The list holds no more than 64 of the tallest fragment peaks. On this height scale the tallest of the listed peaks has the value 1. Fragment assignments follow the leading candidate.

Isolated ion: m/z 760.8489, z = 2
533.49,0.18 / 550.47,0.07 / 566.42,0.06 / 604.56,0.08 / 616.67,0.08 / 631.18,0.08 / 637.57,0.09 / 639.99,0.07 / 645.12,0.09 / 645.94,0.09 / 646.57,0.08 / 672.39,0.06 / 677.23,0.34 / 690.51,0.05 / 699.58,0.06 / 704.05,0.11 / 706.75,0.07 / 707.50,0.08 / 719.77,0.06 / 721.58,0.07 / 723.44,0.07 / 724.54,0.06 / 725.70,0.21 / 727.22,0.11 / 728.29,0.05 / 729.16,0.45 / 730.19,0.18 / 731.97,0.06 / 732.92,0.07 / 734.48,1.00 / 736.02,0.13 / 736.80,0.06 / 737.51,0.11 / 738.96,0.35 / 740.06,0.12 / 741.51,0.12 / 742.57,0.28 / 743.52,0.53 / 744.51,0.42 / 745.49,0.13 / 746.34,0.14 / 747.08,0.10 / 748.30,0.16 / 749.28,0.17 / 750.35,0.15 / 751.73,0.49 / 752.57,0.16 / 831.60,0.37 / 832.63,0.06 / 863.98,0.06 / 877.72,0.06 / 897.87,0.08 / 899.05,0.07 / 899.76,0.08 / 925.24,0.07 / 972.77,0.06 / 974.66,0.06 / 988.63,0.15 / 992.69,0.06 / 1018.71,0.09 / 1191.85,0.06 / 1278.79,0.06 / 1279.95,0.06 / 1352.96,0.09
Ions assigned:
639.99	y12 2+
672.39	b6-H2O
690.51	b6
751.73	precursor-H2O 2+
831.60	y8
832.63	y8 isotope
Proposed peptide: LESSSWSPGEAQDK (prob. 0.90)
Modifications: none
Formula: C64H97N17O26
Calculated mass: 1519.6791 Da
Matched intensity: 12%
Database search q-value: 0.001
Precursor neutral mass: 1519.683 Da
Stretches of unproven order: L1-E2, S3-W6, S7-K14

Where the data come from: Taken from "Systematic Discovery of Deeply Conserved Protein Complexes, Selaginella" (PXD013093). Species: Selaginella moellendorffii. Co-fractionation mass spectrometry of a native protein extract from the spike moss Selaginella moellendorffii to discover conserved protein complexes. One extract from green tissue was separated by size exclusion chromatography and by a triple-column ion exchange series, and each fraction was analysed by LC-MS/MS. The proteins were cleaved with trypsin. The experiment used Orbitrap Fusion Lumos as its mass spectrometer. Fragment m/z values are accurate only to about 0.5.